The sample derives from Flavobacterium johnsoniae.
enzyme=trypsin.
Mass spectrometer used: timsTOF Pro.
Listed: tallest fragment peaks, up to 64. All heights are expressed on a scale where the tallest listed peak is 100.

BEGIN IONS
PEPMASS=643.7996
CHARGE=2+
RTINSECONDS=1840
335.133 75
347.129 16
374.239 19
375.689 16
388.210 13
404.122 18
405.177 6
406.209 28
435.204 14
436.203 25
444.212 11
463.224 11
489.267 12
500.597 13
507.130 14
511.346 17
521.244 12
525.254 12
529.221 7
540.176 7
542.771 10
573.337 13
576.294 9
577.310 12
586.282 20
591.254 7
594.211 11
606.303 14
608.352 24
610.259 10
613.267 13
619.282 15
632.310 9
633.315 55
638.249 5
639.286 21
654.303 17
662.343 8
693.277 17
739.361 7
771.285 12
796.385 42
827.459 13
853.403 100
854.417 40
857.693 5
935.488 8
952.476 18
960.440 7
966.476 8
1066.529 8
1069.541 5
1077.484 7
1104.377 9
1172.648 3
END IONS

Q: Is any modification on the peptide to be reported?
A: Modifications to report: none.

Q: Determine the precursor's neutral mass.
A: In daltons, 1285.585, from (m/z − 1.00728) × 2.

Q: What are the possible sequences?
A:
#1 GYNVGYGSDGGIK (90%)

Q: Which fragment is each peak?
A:
m/z 335.133: b3
m/z 374.239: y4
m/z 489.267: y5
m/z 525.254: y11-NH3 2+
m/z 576.294: y6
m/z 633.315: y7
m/z 796.385: y8
m/z 853.403: y9
m/z 952.476: y10
m/z 1066.529: y11

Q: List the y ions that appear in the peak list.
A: y4, y5, y6, y7, y8, y9, y10 and y11.

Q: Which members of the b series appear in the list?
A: b3.

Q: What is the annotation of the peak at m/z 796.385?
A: At m/z 796.385: y8, corresponding to the last 8 residues (YGSDGGIK), charge 1+.

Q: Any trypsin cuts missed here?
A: There are none.